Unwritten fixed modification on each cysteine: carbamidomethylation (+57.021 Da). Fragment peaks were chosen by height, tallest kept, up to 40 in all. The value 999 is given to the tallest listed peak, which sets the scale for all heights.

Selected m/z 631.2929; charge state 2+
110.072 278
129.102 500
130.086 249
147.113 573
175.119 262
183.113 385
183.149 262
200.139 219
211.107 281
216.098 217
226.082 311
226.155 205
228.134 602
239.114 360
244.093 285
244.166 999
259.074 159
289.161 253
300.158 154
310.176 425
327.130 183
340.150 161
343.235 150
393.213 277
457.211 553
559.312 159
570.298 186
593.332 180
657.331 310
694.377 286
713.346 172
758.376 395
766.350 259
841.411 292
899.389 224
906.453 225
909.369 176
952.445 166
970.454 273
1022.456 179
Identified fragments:
- 129.102: y1-H2O
- 130.086: y1-NH3
- 147.113: y1
- 200.139: a2
- 211.107: b2-NH3
- 228.134: b2
- 310.176: y2
- 340.150: b3-NH3
- 393.213: y3-CH4SO
- 457.211: y3
- 570.298: y4
- 593.332: y5-CH4SO
- 657.331: y5
- 694.377: y6-CH4SO
- 758.376: y6
- 841.411: y7-CH4SO
- 970.454: y8-CH4SO
Leading candidate: INEM(+15.99)TSIM(+15.99)YK (prob. 99%)
Mods: oxidation on M4 and oxidation on M8; Monoisotopic mass: 1260.5730 Da; Precursor error: -1.4 ppm; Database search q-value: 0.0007; Order not fixed by the main ion series: I1-N2, E3-M4

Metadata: Species listed for the study: Spodoptera frugiperda and Trichoplusia ni. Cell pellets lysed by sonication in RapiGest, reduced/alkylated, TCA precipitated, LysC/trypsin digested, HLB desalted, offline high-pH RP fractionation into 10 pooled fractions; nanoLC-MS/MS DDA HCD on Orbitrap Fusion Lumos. Sample conditions: strain: Sf21; material: cells; extract: tryptic peptides, high pH reversed-phase prefractionated; method: MaxQuant Andromeda peak list, HCD FTMS. Digestion of the proteins employed trypsin. Multiply charged fragments may be listed at their singly charged m/z, since the data were charge-deconvoluted.